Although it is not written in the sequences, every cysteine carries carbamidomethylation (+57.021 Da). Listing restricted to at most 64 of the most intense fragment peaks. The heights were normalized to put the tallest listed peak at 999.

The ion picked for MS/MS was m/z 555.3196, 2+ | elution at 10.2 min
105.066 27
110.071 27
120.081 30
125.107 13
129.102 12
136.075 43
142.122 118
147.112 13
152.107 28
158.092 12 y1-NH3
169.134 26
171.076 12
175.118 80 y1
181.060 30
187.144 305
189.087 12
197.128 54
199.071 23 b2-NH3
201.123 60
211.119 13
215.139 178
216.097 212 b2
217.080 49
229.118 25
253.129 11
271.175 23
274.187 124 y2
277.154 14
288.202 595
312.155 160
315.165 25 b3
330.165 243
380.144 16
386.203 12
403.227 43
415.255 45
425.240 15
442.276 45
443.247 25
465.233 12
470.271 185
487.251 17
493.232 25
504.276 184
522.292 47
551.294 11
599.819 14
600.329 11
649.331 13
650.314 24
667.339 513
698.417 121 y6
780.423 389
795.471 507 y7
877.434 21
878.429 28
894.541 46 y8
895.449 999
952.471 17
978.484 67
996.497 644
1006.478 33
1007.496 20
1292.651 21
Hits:
  SQVPPVLDVR, near certain
Mods: none
Formula: C49H84N14O15
Mass error: +0.5 ppm
Share of listed intensity explained: 17%
Cleavages seen: 5 of 9
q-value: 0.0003
Observed mass: 1108.625 Da
Stretches of unproven order: S1-Q2, P5-D8

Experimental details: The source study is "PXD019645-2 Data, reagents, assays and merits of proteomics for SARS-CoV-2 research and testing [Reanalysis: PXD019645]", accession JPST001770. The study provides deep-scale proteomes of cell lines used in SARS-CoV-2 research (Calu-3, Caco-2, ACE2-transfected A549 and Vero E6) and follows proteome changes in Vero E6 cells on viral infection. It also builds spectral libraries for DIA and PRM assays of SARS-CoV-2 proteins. Digested with trypsin. Data acquired on Orbitrap Fusion Lumos.